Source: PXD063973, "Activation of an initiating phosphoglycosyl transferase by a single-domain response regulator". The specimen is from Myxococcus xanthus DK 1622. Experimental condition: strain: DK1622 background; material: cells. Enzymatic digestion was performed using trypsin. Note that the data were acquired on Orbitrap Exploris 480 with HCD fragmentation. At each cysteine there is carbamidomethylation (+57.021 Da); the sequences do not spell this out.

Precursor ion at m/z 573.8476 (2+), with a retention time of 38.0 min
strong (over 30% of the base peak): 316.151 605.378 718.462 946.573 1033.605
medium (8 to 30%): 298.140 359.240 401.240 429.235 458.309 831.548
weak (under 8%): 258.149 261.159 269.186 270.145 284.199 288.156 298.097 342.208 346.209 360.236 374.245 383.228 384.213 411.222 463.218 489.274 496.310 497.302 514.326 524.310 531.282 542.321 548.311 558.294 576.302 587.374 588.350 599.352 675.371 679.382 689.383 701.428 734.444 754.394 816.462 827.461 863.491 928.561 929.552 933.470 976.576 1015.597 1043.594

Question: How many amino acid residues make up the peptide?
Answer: 10 residues.

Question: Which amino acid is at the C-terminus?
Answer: Arginine (R)

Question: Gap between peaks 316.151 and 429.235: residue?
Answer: Subtraction gives 113.084, which matches the residue mass of leucine or isoleucine (L/I) (113.084).

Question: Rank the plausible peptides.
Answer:
1) LSDLLFVLAR (0.99)

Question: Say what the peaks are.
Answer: 359.24 is y3 +LAR; 458.31 is y4 +V; 605.38 is y5 +F; 718.46 is y6 +L; 831.55 is y7 +L; 946.57 is y8 +D; 1033.61 is y9 +S; 316.15 is b3 +LSD; 429.24 is b4 +L; 542.32 is b5 +L; 689.38 is b6 +F; 588.35 is y5-NH3; 928.56 is y8-H2O; 929.55 is y8-NH3; 1015.60 is y9-H2O; 298.14 is b3-H2O; 411.22 is b4-H2O; 524.31 is b5-H2O; 288.16 is a3; 401.24 is a4; 514.33 is a5; 261.16 is internal LF; 374.25 is internal LLF; 489.27 is internal DLLF
Likely co-fragmented peptide: GIIEFVEVLK [z=2] - 284.20 is b3; 587.37 is y5; 734.44 is y6; 863.49 is y7; 976.58 is y8